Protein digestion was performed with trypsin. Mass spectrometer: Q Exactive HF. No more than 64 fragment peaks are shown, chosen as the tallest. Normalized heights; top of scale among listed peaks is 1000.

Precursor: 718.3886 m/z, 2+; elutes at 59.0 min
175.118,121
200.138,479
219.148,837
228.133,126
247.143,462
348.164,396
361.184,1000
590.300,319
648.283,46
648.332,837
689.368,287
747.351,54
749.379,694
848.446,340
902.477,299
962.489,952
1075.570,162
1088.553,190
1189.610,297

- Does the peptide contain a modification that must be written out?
  None to report.

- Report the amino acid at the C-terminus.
  That is lysine (K).

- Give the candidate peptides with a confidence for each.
  FVNINVTPFDAAK [0.90]

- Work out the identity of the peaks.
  {"361.184": "b3", "962.489": "y9", "648.332": "y6", "219.148": "a2", "749.379": "y7", "200.138": "y2-H2O", "247.143": "b2", "848.446": "y8", "1189.610": "y11", "1075.570": "y10", "228.133": "internal NI"}